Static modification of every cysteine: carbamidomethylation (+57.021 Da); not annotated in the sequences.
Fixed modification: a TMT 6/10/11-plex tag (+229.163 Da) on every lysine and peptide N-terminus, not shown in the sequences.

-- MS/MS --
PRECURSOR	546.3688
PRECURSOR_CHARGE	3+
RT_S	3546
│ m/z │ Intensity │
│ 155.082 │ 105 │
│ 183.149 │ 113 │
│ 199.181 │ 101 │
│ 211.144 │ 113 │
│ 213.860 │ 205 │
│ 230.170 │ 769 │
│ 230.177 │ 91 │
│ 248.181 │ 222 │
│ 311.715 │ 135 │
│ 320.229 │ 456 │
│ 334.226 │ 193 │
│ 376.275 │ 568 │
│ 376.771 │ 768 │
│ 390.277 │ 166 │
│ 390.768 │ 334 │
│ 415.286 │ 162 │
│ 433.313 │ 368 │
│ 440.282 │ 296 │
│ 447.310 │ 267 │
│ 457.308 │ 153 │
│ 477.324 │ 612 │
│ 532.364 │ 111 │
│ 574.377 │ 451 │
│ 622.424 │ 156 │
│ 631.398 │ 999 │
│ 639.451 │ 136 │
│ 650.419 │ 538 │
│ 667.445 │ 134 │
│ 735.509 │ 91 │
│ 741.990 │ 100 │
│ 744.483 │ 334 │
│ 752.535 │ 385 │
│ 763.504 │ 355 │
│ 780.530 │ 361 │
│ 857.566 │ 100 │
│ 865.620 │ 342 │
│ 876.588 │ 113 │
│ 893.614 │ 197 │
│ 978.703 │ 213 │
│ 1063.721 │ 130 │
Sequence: ARPIIILGPTK (prob. 0.99)
Modified residues: only the fixed ones
Chemical formula: C71[13C]8H139N17[15N]2O17
Monoisotopic mass: 1636.0805 Da
Precursor error: +2.5 ppm
Bond coverage: 8 of 10
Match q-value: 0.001
Species: Mus musculus
Neutral mass: 1636.085 Da
Peak assignments: int(GP) = 155.08, int(PI-CO) = 183.15, int(PI) = 211.14, tag ion = 230.17, b4++ = 334.23, y1 = 376.28, b5++ = 390.77, b2-NH3 = 440.28, b6++ = 447.31, b2 = 457.31, y2 = 477.32, b8++ = 532.36, y3 = 574.38, y4 = 631.40, a4 = 639.45, b4-NH3 = 650.42, b4 = 667.45, y5 = 744.48, a5 = 752.54, b5-NH3 = 763.50, b5 = 780.53, y6 = 857.57, a6 = 865.62, b6-NH3 = 876.59, b6 = 893.61, b8 = 1063.72

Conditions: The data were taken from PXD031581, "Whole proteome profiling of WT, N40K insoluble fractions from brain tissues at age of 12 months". In terms of species, the sample is from Mus musculus. The sample: run type: fraction series; material: hippocampus; time: 12 months of age; extract: RIPA-insoluble fraction (8 M urea, 2% SDS); tmt mix: wild type and N40K transgenic; fraction: 34. Peptides were generated by digestion with trypsin. Which instrument and fragmentation? Q Exactive HF and HCD.